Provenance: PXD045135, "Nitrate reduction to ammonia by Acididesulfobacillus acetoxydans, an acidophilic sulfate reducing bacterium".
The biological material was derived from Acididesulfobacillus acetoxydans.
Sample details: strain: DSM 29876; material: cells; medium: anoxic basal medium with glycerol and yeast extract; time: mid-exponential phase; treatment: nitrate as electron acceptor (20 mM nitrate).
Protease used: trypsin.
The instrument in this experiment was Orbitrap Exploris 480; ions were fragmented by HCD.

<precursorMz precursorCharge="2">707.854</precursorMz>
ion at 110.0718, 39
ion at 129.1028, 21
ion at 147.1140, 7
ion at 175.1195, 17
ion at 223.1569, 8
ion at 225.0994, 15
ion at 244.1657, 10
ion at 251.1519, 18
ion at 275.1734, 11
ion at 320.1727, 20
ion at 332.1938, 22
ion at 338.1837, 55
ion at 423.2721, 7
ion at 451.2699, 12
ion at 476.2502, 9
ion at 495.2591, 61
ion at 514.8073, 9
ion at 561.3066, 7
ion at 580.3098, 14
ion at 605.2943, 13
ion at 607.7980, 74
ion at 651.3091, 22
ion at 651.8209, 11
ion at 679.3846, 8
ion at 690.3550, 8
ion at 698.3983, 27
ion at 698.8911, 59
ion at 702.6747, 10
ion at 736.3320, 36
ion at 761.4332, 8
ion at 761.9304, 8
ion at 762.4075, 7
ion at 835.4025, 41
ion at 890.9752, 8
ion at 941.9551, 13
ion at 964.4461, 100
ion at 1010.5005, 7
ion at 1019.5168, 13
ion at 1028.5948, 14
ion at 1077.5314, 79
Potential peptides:
  LSHLEVMETAER (prob. 0.99)
Modified residues: none
Calculated mass: 1413.6922 Da
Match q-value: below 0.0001
Neutral mass: 1413.693 Da
Order taken from the database: T9-E11
Peak labels: 964.4461 = y8, 1077.5314 = y9, 607.7980 = y10²⁺, 338.1837 = b3, 835.4025 = y7, 110.0718 = imm. H, 736.3320 = y6, 651.3091 = y11²⁺, 320.1727 = b3-H2O, 251.1519 = int HL, 175.1195 = y1, 225.0994 = int SH, 580.3098 = b5, 605.2943 = y5, 451.2699 = b4, 476.2502 = y4, 223.1569 = int HL-CO, 679.3846 = b6, 423.2721 = a4